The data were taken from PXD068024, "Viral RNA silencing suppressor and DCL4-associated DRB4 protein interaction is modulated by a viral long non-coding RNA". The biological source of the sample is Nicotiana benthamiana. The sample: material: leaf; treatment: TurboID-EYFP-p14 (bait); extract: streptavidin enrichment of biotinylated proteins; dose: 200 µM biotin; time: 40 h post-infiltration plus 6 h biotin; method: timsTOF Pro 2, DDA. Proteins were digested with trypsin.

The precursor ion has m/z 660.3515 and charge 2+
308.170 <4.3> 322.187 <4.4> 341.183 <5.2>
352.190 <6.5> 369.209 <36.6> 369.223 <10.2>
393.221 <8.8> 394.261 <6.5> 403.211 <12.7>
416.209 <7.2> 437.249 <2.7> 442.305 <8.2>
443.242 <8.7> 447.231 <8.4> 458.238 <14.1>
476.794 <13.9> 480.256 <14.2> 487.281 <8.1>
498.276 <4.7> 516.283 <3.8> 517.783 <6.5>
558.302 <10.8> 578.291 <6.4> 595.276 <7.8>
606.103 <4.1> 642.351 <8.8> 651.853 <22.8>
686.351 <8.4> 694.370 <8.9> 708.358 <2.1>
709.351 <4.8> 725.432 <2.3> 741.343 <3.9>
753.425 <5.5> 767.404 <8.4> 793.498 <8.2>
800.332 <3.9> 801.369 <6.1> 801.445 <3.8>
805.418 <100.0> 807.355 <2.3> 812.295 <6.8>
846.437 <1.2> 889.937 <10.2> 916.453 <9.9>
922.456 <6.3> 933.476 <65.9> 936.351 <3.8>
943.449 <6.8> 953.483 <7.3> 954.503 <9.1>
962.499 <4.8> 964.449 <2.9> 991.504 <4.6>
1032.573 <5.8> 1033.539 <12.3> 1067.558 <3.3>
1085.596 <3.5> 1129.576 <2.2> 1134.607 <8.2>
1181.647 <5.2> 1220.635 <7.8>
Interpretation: VSTVQPLDSAFR (99%)
PTMs: none
Formula: C58H94N16O19
Monoisotopic mass: 1318.6881 Da
Precursor error: +0.3 ppm
Bond coverage: 8 of 11
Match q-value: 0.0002
Assigned peaks:
m/z 322.19: y2
m/z 393.22: y3
m/z 480.26: y4
m/z 595.28: y5
m/z 708.36: y6
m/z 805.42: y7
m/z 403.21: y7++
m/z 933.48: y8
m/z 1220.64: y11
m/z 725.43: b7
m/z 916.45: y8-NH3
m/z 458.24: y8-H2O++
m/z 558.30: y10-H2O++
m/z 369.21: b4-H2O